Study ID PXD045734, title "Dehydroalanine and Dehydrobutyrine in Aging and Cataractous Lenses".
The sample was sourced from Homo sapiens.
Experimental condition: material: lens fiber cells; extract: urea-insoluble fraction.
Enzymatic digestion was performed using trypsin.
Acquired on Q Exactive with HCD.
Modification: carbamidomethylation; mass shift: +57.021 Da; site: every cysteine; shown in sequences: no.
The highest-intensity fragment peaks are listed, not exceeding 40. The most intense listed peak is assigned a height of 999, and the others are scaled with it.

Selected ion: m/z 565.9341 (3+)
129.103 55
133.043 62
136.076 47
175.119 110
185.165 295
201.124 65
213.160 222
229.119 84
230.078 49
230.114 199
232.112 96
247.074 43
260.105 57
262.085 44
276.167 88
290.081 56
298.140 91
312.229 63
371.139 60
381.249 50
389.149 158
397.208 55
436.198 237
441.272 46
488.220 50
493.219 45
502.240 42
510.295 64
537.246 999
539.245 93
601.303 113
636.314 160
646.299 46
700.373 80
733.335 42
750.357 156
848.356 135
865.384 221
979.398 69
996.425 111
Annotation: {"175.119": "y1", "276.167": "y2", "436.198": "y3", "537.246": "y4", "636.314": "y5", "750.357": "y6", "865.384": "y7", "996.425": "y8", "213.160": "b2", "312.229": "b3", "441.272": "b4", "601.303": "b5", "700.373": "b6", "733.335": "y6-NH3", "848.356": "y7-NH3", "979.398": "y8-NH3", "539.245": "y9-H2O++", "185.165": "a2", "201.124": "int. VT", "229.119": "int. VE", "230.078": "int. N(deam)N", "232.112": "int. CV-CO", "247.074": "int. MN(deam)", "260.105": "int. CV", "262.085": "int. TC", "290.081": "int. EC", "371.139": "int. VEC-H2O", "389.149": "int. VEC", "488.220": "int. VVEC", "133.043": "Imm-C(cam)"}
Peptide: LVVECVMN(deam)NVTCTR (confidence 0.95)
Elemental formula: C68H118N20O24S3 | Cleavages seen: 12 of 13 | Source protein: Fatty acid-binding protein 5 (FABP5, Q01469)